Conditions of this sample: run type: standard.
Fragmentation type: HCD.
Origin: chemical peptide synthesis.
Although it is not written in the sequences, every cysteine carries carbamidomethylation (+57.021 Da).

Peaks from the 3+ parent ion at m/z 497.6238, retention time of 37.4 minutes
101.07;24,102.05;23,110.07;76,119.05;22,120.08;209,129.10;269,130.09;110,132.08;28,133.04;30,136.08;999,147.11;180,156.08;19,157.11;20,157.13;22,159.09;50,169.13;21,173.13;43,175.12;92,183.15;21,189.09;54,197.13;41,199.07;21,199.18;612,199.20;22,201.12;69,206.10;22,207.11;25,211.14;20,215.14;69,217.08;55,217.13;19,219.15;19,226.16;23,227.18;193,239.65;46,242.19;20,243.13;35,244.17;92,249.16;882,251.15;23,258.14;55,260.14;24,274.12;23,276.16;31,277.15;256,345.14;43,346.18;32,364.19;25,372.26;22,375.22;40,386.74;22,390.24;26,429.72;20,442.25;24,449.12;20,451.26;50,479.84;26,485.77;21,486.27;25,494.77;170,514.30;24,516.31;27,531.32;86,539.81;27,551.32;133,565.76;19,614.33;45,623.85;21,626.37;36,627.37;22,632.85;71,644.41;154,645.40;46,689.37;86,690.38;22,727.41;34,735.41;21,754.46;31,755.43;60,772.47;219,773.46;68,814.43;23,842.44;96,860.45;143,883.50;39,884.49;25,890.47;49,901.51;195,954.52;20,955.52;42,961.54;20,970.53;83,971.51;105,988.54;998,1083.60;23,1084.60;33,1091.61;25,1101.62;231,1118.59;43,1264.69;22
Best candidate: ILYLSEQLRVEK (almost certain, 99%)
Monoisotopic mass: 1489.8504 Da; Explained intensity: 75%; Bond coverage: 10 of 11; Precursor neutral mass: 1489.850 Da; Order taken from the database: none
What each peak is: 136.08 Y immonium, 988.54 y8, 249.16 internal LY-CO, 199.18 a2, 129.10 y1-H2O, 277.15 internal LY, 1101.62 y9, 772.47 y6, 901.51 y7, 227.18 b2, 147.11 y1, 494.77 y8++, 644.41 y5, 551.32 y9++, 130.09 y1-NH3, 971.51 y8-NH3, 531.32 y4, 970.53 y8-H2O, 632.85 y10++, 201.12 internal LS, 217.08 internal SE, 258.14 y2-H2O, 189.09 internal SE-CO, 451.26 y7++, 345.14 internal SEQ, 173.13 internal LS-CO, 375.22 y3, 883.50 y7-H2O, 1084.60 y9-NH3, 754.46 y6-H2O, 276.16 y2, 390.24 b3, 486.27 y8-NH3++, 884.49 y7-NH3, 514.30 y4-NH3, 101.07 Q immonium, 442.25 y7-H2O++, 102.05 E immonium, 1264.69 y10, 386.74 y6++, 199.07 internal SE-H2O, 485.77 y8-H2O++, 623.85 y10-H2O++